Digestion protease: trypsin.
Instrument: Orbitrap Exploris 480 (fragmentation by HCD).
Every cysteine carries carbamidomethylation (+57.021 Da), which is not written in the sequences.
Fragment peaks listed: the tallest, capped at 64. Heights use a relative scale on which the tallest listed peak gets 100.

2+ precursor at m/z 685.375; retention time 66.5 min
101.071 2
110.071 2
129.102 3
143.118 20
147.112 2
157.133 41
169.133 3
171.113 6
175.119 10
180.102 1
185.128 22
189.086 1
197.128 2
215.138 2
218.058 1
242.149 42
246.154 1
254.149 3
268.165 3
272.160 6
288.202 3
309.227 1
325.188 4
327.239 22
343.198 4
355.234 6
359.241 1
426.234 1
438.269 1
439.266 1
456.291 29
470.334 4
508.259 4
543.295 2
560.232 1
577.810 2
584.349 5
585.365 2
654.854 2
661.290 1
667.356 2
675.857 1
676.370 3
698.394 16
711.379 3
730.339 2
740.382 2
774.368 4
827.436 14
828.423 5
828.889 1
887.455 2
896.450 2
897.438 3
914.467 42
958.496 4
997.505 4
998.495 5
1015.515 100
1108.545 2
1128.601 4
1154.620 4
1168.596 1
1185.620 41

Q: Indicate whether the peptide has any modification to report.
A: Modifications to report: none.

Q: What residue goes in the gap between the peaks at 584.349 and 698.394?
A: Taking the difference yields 114.045, in agreement with asparagine (N), residue mass 114.043.

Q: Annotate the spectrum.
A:
- 175.119: y1 +R
- 288.202: y2 +L
- 359.241: y3 +A
- 456.291: y4 +P
- 584.349: y5 +Q
- 698.394: y6 +N
- 827.436: y7 +E
- 1015.515: y9 +TS
- 508.259: y9^2+
- 1128.601: y10 +I
- 1185.620: y11 +G
- 185.128: b2 +AI
- 242.149: b3 +G
- 355.234: b4 +I
- 439.266: y4-NH3
- 997.505: y9-H2O
- 998.495: y9-NH3
- 1168.596: y11-NH3
- 438.269: b5-H2O
- 896.450: b9-H2O
- 897.438: b9-NH3
- 157.133: a2
- 327.239: a4
- 676.370: prec-H2O^2+
- 143.118: int(IG-CO)
- 171.113: int(IG)
- 189.086: int(TS)
- 197.128: int(IT-H2O)
- 215.138: int(IT)
- 254.149: int(GIT-H2O)
- 272.160: int(GIT)
- 101.071: Q immonium

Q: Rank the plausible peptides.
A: AIGITSENQPALR (prob. 0.99)
Likely also present: GCPVAIIQGGDER, charge 2, m/z 686.34; its peaks: b2 218.058, y6 661.290, y7 774.368, y8 887.455, y9 958.496, y11 1154.620